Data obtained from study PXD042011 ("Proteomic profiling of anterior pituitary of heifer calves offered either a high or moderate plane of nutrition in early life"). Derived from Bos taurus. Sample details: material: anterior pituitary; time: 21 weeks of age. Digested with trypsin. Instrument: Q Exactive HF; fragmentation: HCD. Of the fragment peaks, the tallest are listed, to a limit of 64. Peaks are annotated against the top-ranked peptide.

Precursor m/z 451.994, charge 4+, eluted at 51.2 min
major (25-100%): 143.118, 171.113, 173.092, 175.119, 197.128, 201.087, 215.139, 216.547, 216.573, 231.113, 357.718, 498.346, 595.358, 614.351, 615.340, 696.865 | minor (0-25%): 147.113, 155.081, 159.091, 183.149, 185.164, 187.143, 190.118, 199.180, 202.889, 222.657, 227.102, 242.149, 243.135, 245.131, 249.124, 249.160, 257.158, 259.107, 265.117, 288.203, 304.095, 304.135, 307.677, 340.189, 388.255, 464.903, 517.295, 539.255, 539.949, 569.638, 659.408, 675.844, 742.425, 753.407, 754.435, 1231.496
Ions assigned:
143.118  a2
171.113  b2
175.119  y1
222.657  y3(2+)
615.340  y9(2+)
696.865  y10(2+)
753.407  y11(2+)
Putative IDs:
* VAEIYEEELRELRR	high
Elemental formula: C78H129N23O26
Explained intensity: 26%